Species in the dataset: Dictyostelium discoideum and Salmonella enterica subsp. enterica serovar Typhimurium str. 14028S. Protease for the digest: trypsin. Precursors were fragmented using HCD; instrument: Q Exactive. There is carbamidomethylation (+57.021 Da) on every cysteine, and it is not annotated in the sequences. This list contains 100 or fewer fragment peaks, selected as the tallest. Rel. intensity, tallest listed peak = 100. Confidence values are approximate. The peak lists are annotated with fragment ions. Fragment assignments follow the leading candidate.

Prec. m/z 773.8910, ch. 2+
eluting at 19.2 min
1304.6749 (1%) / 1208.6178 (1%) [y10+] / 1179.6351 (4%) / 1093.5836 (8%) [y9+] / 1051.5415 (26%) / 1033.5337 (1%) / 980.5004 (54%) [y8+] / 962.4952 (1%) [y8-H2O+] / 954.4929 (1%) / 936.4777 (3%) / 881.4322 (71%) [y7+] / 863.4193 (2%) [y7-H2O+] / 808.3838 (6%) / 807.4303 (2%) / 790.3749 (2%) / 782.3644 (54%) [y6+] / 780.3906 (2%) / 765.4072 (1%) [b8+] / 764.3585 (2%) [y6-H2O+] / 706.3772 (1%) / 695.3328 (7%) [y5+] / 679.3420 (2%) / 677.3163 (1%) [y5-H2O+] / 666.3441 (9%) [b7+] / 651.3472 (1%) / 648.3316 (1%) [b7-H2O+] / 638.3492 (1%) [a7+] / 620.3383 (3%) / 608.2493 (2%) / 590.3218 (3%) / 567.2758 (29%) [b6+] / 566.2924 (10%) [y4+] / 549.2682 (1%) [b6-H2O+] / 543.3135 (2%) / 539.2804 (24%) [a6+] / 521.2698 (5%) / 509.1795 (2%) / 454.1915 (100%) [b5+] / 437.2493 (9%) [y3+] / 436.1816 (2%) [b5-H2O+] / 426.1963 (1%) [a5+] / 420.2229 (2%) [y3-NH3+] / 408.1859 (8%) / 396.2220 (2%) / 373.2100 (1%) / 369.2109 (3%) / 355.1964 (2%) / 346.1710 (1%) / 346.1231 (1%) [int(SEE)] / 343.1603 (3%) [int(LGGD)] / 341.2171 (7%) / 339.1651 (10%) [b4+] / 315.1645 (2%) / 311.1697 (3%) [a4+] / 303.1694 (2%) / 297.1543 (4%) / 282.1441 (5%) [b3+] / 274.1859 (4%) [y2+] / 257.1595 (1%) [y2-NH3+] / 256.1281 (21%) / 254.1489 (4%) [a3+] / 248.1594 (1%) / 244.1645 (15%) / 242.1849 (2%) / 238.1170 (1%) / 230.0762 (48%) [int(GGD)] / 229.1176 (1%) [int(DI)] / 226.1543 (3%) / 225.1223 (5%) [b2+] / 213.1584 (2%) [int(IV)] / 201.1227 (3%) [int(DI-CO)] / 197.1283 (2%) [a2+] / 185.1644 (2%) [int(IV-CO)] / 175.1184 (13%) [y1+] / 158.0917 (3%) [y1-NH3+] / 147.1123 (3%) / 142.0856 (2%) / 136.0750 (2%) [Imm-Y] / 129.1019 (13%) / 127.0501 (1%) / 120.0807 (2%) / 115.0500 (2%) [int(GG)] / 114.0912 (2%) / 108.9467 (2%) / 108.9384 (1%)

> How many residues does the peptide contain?
The peptide is 14 residues long.

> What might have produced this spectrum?
(pyro)-QLGGDIVVSEEYVR (99%)